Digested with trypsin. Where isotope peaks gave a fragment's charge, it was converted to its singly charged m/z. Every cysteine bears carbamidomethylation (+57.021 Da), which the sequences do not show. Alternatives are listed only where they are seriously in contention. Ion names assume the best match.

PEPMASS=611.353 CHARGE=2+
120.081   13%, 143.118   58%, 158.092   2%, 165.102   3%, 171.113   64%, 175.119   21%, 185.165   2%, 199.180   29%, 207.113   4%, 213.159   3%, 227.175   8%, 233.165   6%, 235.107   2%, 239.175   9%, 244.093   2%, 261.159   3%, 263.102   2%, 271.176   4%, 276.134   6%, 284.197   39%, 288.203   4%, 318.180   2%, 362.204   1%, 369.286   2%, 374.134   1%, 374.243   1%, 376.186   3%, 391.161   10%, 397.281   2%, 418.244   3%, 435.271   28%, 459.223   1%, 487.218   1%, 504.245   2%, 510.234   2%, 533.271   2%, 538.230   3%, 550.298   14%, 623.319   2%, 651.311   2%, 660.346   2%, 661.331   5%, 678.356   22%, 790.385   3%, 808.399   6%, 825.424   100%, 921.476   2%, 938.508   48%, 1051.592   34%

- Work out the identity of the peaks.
  120.081 [imm. F], 143.118 [a2], 158.092 [y1-NH3], 171.113 [b2], 175.119 [y1], 185.165 [internal-VL-CO], 199.180 [internal-LI-CO], 213.159 [internal-VL], 227.175 [internal-LI], 233.165 [internal-IF-CO], 235.107 [internal-DF-CO], 244.093 [internal-QD], 261.159 [internal-IF], 263.102 [internal-DF], 271.176 [y2-NH3], 276.134 [internal-FQ], 284.197 [b3], 288.203 [y2], 369.286 [a4], 374.243 [internal-LIF], 376.186 [internal-DFI], 391.161 [internal-FQD], 397.281 [b4], 418.244 [y3-NH3], 435.271 [y3], 504.245 [internal-IFQD], 533.271 [y4-NH3], 538.230 [internal-FQDF], 550.298 [y4], 660.346 [y5-H2O], 661.331 [y5-NH3], 678.356 [y5], 808.399 [y6-NH3], 825.424 [y6], 921.476 [y7-NH3], 938.508 [y7], 1051.592 [y8]

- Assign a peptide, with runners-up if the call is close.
  #1 AVLIFQDFIR, probability 99%

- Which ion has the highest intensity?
  Identity of m/z 825.424: y6 - the last 6 residues (FQDFIR), charge 1+.

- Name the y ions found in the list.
  y1, y2, y3, y4, y5, y6, y7 and y8.

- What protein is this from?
  tRNA (uracil(54)-C(5))-methyltransferase (LOC118281786, A0A9R0F194, Spodoptera frugiperda), residues 267 to 276 (shared; other genes: 2).